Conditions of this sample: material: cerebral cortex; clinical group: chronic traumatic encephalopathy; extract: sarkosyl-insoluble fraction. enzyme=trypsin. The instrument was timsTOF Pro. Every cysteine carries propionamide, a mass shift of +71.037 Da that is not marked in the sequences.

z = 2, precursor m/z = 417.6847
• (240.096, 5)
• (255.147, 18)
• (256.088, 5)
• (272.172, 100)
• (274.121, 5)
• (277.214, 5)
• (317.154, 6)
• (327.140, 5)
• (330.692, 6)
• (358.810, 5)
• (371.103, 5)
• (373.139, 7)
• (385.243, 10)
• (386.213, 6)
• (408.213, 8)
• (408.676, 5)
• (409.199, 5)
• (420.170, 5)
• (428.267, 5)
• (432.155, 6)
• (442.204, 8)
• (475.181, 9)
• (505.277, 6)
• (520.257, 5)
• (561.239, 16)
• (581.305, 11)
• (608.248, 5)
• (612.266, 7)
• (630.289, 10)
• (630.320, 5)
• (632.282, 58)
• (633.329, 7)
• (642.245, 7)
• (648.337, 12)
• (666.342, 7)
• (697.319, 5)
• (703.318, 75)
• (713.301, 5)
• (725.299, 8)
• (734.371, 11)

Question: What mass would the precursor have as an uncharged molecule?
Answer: The calculation (m/z − 1.00728) × 2 returns 833.355 Da.

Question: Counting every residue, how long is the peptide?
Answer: Length: 7 residues.

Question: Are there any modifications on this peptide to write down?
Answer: No, none.

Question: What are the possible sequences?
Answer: MAACDPR
Chance of being right: 0.95
Other candidates: none

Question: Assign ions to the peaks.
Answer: 272.172 -> y2 | 561.239 -> y4 | 632.282 -> y5 | 703.318 -> y6 | 274.121 -> b3 | 255.147 -> y2-NH3 | 642.245 -> b6-H2O | 408.676 -> precursor-H2O^2 | 432.155 -> AACD internal

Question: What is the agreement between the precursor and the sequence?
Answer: The computed m/z is 417.6835; the error is therefore +2.9 ppm.